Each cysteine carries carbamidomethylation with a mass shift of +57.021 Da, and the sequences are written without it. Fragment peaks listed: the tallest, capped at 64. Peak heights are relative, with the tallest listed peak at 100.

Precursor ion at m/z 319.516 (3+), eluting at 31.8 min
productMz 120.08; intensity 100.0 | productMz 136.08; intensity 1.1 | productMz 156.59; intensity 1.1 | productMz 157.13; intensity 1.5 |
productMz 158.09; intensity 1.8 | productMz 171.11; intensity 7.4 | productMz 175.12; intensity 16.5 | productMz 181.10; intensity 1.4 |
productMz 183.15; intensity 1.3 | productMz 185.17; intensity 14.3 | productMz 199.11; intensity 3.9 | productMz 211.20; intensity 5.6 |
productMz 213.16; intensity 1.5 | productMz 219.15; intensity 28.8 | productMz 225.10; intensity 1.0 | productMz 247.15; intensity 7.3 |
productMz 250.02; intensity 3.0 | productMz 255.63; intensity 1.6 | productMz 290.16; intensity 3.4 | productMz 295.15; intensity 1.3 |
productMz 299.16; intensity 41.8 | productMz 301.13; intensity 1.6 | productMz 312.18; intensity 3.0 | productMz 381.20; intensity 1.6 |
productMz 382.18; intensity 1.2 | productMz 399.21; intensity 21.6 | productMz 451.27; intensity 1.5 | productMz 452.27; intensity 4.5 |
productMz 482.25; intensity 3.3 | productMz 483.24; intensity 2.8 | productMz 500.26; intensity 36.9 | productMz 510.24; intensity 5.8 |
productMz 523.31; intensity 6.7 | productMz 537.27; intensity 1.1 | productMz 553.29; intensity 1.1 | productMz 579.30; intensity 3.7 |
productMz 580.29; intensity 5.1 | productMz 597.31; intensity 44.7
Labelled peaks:
- 120.08: imm(F)
- 156.59: y(2)²⁺
- 158.09: y(1)-NH3
- 171.11: internal PT-CO
- 175.12: y(1)
- 181.10: internal PT-H2O
- 185.17: internal VI-CO
- 199.11: internal PT
- 213.16: internal VI
- 219.15: a(2)
- 225.10: internal SH
- 247.15: b(2)
- 290.16: y(5)-H2O²⁺
- 295.15: y(2)-NH3
- 299.16: y(5)²⁺
- 312.18: y(2)
- 381.20: y(3)-H2O
- 382.18: y(3)-NH3
- 399.21: y(3)
- 482.25: y(4)-H2O
- 483.24: y(4)-NH3
- 500.26: y(4)
- 579.30: y(5)-H2O
- 580.29: y(5)-NH3
- 597.31: y(5)
Assignment: FVIPTSHR (0.99)
Modifications: none
Calculated mass: 955.5240 Da
Bond coverage: 6 of 7
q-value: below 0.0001
Protein: NarH, respiratory nitrate reductase, beta subunit (narH, Q577B3)
Position in protein: 455-462
Protein's organism: Brucella abortus
Neutral mass: 955.526 Da
Order not shown by the fragments: F1-V2

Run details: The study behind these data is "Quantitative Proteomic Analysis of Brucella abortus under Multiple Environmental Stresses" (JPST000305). Organism(s): Brucella abortus. Brucella abortus was exposed for 3 h to seven single stresses (serum, nutrient starvation, acid/heat/salt/osmotic, peroxide/nitric oxide, oxygen deficiency, iron limitation, polymyxin B) and a combined multi-stress, then compared with a control grown in tryptic soy broth. Label-free proteomics quantified the proteome changes, with two biological and two technical replicates per condition. Cells were washed, sonicated in lysis buffer, then proteins were reduced, alkylated and trypsin-digested in solution. Nano-LC C18, 195 min gradient, Q Exactive HF, data-dependent top-15 HCD, label-free quantification with Proteome Discoverer/SEQUEST. The digesting enzyme was trypsin.